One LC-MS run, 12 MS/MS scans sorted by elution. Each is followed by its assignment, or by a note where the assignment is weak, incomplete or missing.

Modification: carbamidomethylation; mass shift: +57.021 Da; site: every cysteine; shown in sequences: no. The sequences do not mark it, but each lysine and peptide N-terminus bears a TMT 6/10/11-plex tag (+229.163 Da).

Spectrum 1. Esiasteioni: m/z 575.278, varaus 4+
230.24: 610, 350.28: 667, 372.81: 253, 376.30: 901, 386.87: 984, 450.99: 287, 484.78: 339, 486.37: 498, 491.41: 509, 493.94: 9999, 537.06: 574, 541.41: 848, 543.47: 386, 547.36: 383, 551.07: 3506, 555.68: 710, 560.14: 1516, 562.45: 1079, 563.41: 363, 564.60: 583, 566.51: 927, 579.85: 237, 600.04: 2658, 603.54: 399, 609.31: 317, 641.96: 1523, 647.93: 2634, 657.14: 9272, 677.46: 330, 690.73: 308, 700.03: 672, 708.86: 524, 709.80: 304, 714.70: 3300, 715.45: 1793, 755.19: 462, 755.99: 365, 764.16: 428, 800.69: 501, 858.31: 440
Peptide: QREEQAEPDGTEDADK and a sodium ion in place of a proton (+21.982 Da), position not fixed by the fragments (confidence 90%)
Protein match: Myosin-6 (Myh6, Q02566)
Ion assignments:
376.30,y1 +K
350.28,y4^2 +DAD(na)
493.94,y7^2 +GTE
600.04,y9^2 +PD
700.03,y11^2 +AE
386.87,b4^2
657.14,b9^2
551.07,b7^2 or y8^2
647.93,b9-H2O^2 or y15^3

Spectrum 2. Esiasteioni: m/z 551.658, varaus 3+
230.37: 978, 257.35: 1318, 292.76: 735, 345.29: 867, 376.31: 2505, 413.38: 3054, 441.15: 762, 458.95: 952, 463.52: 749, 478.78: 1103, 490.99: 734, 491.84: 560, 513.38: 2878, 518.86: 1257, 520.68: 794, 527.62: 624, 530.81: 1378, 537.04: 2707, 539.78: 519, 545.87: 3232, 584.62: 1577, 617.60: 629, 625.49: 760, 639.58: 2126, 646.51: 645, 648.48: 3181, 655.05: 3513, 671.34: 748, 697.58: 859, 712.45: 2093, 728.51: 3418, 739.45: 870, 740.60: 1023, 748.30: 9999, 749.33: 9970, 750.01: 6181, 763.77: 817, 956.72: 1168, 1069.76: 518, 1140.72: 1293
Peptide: GDVVAGPMLAHK (confidence 98%)
Monoisotopic mass: 1651.9485 Da; Protein match: Dihydrolipoyl dehydrogenase, mitochondrial (Dld, O08749); Termini: one end was not made by the enzyme
Ion assignments:
376.31,y1 +K
513.38,y2 +H
257.35,y2^2
584.62,y3 +A
292.76,y3^2
697.58,y4 +L
463.52,y6^2 +PM
527.62,y8^2 +AG
671.34,b5
728.51,b6 +G
413.38,b7^2 +P
956.72,b8 +M
478.78,b8^2
1069.76,b9 +L
1140.72,b10 +A
639.58,b11^2 +H
617.60,y10-H2O^2
545.87,precursor-H2O^3

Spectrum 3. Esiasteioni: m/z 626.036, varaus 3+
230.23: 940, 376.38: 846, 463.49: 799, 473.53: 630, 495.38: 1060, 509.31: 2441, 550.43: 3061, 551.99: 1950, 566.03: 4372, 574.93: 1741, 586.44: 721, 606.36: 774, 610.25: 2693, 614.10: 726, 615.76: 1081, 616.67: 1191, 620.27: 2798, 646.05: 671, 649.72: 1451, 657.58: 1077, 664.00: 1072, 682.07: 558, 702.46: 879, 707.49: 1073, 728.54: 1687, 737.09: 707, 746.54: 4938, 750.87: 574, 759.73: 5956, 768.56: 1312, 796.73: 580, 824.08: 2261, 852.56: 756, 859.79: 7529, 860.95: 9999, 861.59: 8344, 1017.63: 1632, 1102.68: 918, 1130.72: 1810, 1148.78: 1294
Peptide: not identified

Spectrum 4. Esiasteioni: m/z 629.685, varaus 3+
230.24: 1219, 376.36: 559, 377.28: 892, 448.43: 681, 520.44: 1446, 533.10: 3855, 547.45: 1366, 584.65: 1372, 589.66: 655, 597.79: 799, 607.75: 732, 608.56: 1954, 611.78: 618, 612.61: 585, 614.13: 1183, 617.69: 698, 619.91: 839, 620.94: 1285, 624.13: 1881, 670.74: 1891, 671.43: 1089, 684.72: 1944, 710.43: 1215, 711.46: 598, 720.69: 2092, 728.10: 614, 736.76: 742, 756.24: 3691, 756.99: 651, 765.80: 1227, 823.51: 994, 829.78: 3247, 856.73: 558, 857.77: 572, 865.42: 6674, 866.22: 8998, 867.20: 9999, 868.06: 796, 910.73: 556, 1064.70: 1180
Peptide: FAVYLPPQAESGK + a sodium ion in place of a proton (+21.982 Da) (site open) (confidence 90%)
Protein match: S-formylglutathione hydrolase (Esd, Q9R0P3)
Ion assignments:
376.36,y1 +K
520.44,y3 +SG
671.43,y4 +E(na)
1064.70,y8
533.10,y8^2
589.66,y9^2 +L
670.74,y10^2 +Y
720.69,y11^2 +V
756.24,y12^2 +A
377.28,b1 +F
448.43,b2 +A
547.45,b3 +V
710.43,b4 +Y
823.51,b5 +L
684.72,b10^2
728.10,b11^2 +S
624.13,precursor-H2O^3

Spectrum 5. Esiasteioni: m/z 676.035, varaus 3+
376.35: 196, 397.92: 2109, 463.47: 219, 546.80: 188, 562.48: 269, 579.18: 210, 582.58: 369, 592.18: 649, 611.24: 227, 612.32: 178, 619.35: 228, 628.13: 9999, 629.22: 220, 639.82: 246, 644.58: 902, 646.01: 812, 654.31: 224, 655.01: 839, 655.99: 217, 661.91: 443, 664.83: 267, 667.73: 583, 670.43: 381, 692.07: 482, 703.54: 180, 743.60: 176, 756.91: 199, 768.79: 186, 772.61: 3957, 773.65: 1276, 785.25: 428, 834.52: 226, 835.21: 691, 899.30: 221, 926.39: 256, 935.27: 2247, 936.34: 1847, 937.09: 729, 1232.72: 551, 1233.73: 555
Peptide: EVGEVLCTDPLVSK plus a sodium ion in place of a proton (+21.982 Da), site not determined (confidence 90%)
Protein match: Succinate-semialdehyde dehydrogenase, mitochondrial (Aldh5a1, Q8BWF0)
Ion assignments:
376.35,y1 +K
463.47,y2 +S
562.48,y3 +V
772.61,y5 +PL
692.07,y10^2
785.25,y12^2 +GE
834.52,y13^2 +V
644.58,b4
628.13,b9^2
670.43,precursor-H2O^3
773.65,y5 iso1

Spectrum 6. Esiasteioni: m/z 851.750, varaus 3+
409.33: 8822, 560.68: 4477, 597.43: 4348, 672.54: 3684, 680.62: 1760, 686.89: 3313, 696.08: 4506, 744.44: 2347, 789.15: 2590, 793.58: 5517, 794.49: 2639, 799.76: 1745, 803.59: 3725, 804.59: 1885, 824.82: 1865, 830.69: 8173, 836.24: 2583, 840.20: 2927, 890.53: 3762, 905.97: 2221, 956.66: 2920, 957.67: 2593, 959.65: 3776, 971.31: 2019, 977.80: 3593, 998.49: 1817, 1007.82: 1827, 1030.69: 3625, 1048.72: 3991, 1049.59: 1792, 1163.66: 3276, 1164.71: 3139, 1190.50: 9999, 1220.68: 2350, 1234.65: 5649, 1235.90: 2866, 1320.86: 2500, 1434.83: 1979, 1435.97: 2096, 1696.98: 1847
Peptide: TIIDMSSAN(deam)GVDYVIM(ox)GMPHR (confidence 85%) or TIIDMSSAN(deam)GVDYVIMGM(ox)PHR (confidence 10%)
The peaks do not settle the modification site.
Monoisotopic mass: 2552.2276 Da; Protein match: 2-oxoglutarate dehydrogenase complex component E1 (Ogdh, Q60597)
Ion assignments, assuming the first:
409.33,y3 +PHR
597.43,y5 +GM
744.44,y6 +M(ox)
956.66,y8 +VI
560.68,y9^2 +Y
1234.65,y10 +D
696.08,y12^2 +GV
789.15,y14^2 +AN(deam)
672.54,b4
803.59,b5 +M
890.53,b6 +S
1048.72,b8 +SA
1163.66,b9 +N(deam)
1220.68,b10 +G
1434.83,b12 +VD
799.76,b13^2 +Y
1696.98,b14 +V
1007.82,b17^2 +IM(ox)G
1190.50,b20^2 +MPH
959.65,b7-H2O
1030.69,b8-H2O
840.20,b14-H2O^2
804.59,b5 iso1
1049.59,b8 iso1
1435.97,b12 iso1

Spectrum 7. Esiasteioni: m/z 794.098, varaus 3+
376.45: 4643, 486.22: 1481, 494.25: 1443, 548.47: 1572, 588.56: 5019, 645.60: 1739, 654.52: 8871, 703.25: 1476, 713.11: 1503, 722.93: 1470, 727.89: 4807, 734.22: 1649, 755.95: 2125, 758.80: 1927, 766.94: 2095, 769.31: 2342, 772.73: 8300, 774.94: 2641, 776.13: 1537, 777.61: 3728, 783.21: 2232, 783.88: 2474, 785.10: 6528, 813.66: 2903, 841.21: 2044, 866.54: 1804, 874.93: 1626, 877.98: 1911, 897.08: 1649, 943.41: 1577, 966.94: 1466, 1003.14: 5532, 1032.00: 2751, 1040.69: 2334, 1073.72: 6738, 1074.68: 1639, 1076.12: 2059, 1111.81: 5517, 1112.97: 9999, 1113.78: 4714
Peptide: unidentified

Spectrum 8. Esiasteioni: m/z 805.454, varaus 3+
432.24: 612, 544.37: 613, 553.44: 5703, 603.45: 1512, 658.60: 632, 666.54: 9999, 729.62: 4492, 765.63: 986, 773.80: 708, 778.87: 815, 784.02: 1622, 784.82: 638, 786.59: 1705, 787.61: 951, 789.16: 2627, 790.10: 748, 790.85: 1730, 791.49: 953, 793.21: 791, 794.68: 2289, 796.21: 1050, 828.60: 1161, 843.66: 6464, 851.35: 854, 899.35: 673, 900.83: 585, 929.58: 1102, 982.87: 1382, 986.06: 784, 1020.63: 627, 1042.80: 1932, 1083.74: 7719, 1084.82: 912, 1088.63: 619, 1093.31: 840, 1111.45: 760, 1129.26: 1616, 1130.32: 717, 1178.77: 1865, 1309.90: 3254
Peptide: TLLGDVPVVADPTVPNVTVTR plus a sodium ion in place of a proton (+21.982 Da), site not determined (confidence 40%)
Ion assignments:
786.59,y7
1083.74,y10 +PTV
843.66,y16^2
929.58,y18^2 +GD
986.06,y19^2 +L
1042.80,y20^2 +L
729.62,b5
828.60,b6 +V
666.54,b11^2
765.63,b13^2 +PT
1020.63,b18^2
787.61,y7 iso1
1084.82,y10 iso1

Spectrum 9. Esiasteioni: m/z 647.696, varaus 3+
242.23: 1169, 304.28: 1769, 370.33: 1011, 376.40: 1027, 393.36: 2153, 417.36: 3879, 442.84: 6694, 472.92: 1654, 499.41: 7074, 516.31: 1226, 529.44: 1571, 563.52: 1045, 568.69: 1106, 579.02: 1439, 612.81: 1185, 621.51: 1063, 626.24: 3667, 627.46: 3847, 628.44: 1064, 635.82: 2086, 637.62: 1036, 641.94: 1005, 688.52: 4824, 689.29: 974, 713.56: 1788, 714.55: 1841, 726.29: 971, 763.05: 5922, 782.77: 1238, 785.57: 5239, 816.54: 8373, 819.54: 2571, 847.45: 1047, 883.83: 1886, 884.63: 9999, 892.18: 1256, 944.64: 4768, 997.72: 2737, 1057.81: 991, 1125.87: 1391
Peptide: NLWAAVLQQN(deam)GVLER (confidence 90%)
Monoisotopic mass: 1940.0683 Da; Protein match: Peroxisomal acyl-coenzyme A oxidase 3 (Acox3, Q9EPL9)
Ion assignments:
304.28,y2 +ER
417.36,y3 +L
516.31,y4 +V
688.52,y6 +N(deam)G
816.54,y7 +Q
944.64,y8 +Q
472.92,y8^2
1057.81,y9 +L
529.44,y9^2
579.02,y10^2 +V
714.55,b4
785.57,b5 +A
393.36,b5^2
884.63,b6 +V
442.84,b6^2
997.72,b7 +L
499.41,b7^2
1125.87,b8 +Q
563.52,b8^2
627.46,b9^2 +Q
713.56,b11^2 +N(deam)G
763.05,b12^2 +V
819.54,b13^2 +L
641.94,precursor-H2O^3

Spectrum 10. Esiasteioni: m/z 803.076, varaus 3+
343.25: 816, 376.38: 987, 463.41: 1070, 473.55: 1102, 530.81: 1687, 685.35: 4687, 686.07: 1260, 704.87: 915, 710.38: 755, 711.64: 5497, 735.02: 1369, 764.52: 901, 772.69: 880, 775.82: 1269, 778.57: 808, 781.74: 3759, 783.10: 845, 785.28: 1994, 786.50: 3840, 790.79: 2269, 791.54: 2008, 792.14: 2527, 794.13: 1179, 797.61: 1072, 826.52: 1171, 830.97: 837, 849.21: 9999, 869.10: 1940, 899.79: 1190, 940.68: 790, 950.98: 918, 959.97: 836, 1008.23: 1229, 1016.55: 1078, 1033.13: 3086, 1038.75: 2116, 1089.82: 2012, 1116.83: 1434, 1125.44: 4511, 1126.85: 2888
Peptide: LAQECNSLSDVLDTFSK plus a sodium ion in place of a proton (+21.982 Da), site not determined (confidence 90%)
Ion assignments:
376.38,y1 +K
463.41,y2 +S
711.64,y4 +TF
826.52,y5 +D
1038.75,y7 +VL
869.10,y13^2
1033.13,y16^2 +AQE
343.25,b1 +L
685.35,b10^2
735.02,b11^2 +V
849.21,b13^2 +LD
899.79,b14^2 +T
1016.55,b16^2 +FS

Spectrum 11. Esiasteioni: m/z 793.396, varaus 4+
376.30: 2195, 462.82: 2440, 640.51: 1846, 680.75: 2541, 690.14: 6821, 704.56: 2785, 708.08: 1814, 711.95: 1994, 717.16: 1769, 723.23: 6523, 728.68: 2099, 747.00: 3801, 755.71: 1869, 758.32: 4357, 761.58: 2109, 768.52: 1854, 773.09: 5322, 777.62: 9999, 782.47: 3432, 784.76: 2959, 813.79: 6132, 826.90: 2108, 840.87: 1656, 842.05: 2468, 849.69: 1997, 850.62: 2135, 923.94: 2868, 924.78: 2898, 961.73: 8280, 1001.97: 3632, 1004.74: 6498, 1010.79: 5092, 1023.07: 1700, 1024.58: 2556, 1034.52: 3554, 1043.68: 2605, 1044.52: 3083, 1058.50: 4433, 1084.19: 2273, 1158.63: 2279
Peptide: ALLLSQSLAEGCVESLEVPDVAVSNM(ox)R + a calcium ion in place of two protons (+37.947 Da) (site open) (confidence 35%)
Ion assignments:
1004.74,y9
849.69,y15^2
1023.07,y18^2 +EGC
1058.50,y19^2 +A
1158.63,y21^2 +SL
640.51,b4
1034.52,b17^2
1084.19,b18^2 +V
840.87,y15-H2O^2
777.62,b13-H2O^2
842.05,b14-H2O^2

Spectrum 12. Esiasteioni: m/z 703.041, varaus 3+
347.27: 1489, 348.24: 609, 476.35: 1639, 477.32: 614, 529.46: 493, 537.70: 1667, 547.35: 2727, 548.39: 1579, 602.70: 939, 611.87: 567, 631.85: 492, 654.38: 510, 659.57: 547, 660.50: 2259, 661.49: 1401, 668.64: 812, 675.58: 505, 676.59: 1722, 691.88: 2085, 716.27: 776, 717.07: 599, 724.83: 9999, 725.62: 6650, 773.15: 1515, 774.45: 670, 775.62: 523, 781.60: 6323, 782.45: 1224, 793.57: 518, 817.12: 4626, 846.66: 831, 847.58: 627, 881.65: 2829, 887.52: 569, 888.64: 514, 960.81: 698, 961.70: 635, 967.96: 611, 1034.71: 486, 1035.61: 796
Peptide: FSPLTANLM(ox)NLLAEN(deam)GR (confidence 80%)
Ion assignments:
347.27,y3 +N(deam)GR
476.35,y4 +E
547.35,y5 +A
660.50,y6 +L
887.52,y8 +NL
1034.71,y9 +M(ox)
775.62,b5
846.66,b6 +A
537.70,b8^2 +NL
724.83,b11^2 +M(ox)NL
477.32,y4 iso1

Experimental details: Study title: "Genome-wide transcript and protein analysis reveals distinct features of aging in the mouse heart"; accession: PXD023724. The sample comes from Mus musculus. Conditions of this sample: strain: Diversity Outbred; material: heart; mixed in run: 10 mice of ages 6, 12 and 18 months, both sexes. Protein digestion was performed with trypsin. Instrument = Orbitrap Fusion; fragmentation = CID. Low-resolution MS/MS; allow 0.5 m/z on fragment masses.